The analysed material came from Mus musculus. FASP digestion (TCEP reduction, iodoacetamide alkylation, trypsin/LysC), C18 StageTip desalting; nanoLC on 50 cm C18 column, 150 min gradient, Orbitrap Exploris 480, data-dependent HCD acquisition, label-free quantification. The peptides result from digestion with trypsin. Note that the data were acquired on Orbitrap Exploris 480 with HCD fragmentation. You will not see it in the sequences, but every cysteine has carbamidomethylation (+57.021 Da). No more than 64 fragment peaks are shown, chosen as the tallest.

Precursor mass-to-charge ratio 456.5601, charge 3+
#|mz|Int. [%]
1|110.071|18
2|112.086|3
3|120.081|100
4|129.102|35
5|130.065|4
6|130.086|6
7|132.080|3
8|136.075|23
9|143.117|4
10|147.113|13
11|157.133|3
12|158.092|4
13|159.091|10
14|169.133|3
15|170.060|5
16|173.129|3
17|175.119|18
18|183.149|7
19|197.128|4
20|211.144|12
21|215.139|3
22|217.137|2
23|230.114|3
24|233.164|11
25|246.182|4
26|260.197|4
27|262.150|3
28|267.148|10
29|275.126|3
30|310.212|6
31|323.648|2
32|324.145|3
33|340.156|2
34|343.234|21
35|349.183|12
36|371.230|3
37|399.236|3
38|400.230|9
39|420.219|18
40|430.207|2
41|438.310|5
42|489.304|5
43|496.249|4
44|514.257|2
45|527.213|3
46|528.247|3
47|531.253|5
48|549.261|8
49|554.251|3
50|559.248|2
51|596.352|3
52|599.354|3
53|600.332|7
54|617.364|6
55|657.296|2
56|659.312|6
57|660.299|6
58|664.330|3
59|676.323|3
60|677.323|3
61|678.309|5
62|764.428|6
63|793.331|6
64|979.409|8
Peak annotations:
- 120.081: imm(F)
- 420.219: y4
- 175.119: y1
- 349.183: y3
- 233.164: a2
- 159.091: imm(W)
- 979.409: y8
- 549.261: y5
- 793.331: y7
- 660.299: y6-H2O
- 678.309: y6
- 531.253: y5-H2O
- 158.092: y1-NH3
- 262.150: y2
- 112.086: imm(R-NH3)
- 554.251: y9++
- 559.248: internal-KWDE
- 430.207: internal-KWD
Rank 1: FIKWDEEASSR
Match probability: 0.90
Formula: C61H90N16O20
Error: +4.9 ppm
Explained intensity: 44%
Cleavages seen: 9 of 10
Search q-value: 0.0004
Source protein: 1-phosphatidylinositol 4,5-bisphosphate phosphodiesterase beta-3 (Plcb3, P51432)
Protein positions: 28-38
Measured neutral mass: 1366.658 Da
Residues whose order the peaks leave open: F1-I2